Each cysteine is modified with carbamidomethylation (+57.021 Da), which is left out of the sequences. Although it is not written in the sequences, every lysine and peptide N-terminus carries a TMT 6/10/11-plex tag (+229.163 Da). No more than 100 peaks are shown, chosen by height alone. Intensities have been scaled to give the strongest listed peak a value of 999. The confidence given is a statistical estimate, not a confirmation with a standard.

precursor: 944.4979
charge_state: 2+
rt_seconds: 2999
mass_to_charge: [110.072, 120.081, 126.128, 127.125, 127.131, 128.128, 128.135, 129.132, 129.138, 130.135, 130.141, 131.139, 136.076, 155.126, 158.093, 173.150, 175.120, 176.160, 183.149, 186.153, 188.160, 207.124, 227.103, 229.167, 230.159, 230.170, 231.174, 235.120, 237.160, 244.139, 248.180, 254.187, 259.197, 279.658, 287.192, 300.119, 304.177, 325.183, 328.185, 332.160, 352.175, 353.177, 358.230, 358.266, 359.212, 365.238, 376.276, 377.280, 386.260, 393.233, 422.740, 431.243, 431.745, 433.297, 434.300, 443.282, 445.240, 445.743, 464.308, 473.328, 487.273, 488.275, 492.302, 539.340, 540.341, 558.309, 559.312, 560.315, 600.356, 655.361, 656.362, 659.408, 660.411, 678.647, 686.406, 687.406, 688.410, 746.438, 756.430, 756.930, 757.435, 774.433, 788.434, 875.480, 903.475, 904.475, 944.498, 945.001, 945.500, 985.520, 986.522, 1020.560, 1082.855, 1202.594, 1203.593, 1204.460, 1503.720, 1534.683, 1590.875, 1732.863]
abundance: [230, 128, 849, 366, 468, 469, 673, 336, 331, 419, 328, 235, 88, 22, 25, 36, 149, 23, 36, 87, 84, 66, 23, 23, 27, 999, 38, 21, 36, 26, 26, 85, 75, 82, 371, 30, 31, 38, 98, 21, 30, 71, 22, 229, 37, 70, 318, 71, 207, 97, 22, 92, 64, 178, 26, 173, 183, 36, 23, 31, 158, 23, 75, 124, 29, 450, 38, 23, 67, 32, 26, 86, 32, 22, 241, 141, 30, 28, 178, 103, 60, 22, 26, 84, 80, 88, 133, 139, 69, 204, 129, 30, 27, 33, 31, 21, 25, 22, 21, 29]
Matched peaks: 376.276 is y1+ +K | 539.340 is y2+ +Y | 686.406 is y3+ +F | 985.520 is y6+ +PSD | 287.192 is b1+ +G | 386.260 is b2+ +V | 443.282 is b3+ +G | 774.433 is b6+ +PFS | 903.475 is b7+ +E | 1202.594 is b10+ +PSD | 756.430 is b6-H2O+ | 259.197 is a1+ | 358.266 is a2+ | 746.438 is a6+ | 875.480 is a7+ | 944.498 is precursor++ | 300.119 is PSD internal | 332.160 is PFS internal | 120.081 is immonium F | 136.076 is immonium Y | 230.170 is cleaved tag | 126.128 is reporter | 127.125 is reporter | 127.131 is reporter | 128.128 is reporter | 128.135 is reporter | 129.132 is reporter | 129.138 is reporter | 130.135 is reporter | 130.141 is reporter | 131.139 is reporter | 231.174 is cleaved tag isotope | 377.280 is y1+ isotope | 540.341 is y2+ isotope | 687.406 is y3+ isotope | 688.410 is y3+ 2nd isotope | 757.435 is b6-H2O+ isotope | 904.475 is b7+ isotope | 945.001 is precursor++ isotope | 945.500 is precursor++ 2nd isotope | 986.522 is y6+ isotope | 1203.593 is b10+ isotope
Peptide: GVGPFSEPSDFYK
Reliability: 0.99
Calculated monoisotopic mass: 1886.9820 Da
Mass error: -0.4 ppm
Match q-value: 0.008
From protein: Titin (Ttn, A2ASS6)
Protein positions: 28936-28948
Species: Mus musculus
Observed mass: 1886.981 Da
Specificity: one end was not made by the enzyme
Order taken from the database: P4-S6, P8-D10

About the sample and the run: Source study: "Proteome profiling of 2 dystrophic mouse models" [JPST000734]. Biological source: Mus musculus. Sample conditions: strain: C57BL/6 background; material: tibialis anterior muscle; health: mixed: healthy and Duchenne muscular dystrophy models; time: 80 weeks of age; multiplexed genotypes: wild type, mdx, mdx52 (3 mice each); fraction: IEF fraction 45. Digestion of the proteins employed trypsin. Instrument = Q Exactive; fragmentation = HCD.